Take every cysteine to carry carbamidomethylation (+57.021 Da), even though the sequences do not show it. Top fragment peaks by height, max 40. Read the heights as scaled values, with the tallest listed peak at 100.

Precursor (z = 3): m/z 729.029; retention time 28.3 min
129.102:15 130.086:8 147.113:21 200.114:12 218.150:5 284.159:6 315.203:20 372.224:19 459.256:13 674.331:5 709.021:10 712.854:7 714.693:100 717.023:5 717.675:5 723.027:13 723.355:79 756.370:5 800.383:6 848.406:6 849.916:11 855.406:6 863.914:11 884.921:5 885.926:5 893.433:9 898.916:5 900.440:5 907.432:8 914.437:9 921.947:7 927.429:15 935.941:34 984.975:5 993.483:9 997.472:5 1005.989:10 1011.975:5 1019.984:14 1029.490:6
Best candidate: [Carbamyl]-RPNRPSIASNNSSSSQSGPAK
Certainty: 0.75
Other contenders: none found
Neutral mass: 2184.065 Da
Peaks accounted for: y1-H2O (129.10), y1-NH3 (130.09), y1 (147.11), b1 (200.11), y2 (218.15), b4²⁺ (284.16), y3 (315.20), y4 (372.22), y5 (459.26), b13²⁺ (712.85), p-H2O³⁺ (723.03), p-NH3³⁺ (723.36), b14²⁺ (756.37), y9 (848.41), b16-NH3²⁺ (855.41), b16²⁺ (863.91), b17-NH3²⁺ (898.92), b17²⁺ (907.43), b18-NH3²⁺ (927.43), b18²⁺ (935.94), y20-NH3²⁺ (984.98), y20²⁺ (993.48), b20²⁺ (1019.98)

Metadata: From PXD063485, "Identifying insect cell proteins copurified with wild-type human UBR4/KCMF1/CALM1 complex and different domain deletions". Sample: Trichoplusia ni. Conditions of this sample: strain: High Five cells; material: purified recombinant human UBR4/KCMF1/CALM1 complex with copurified insect proteins; extract: HisTrap affinity and size-exclusion purification. The proteins underwent trypsin digestion. Mass spectrometer Orbitrap Exploris 480, fragmentation HCD.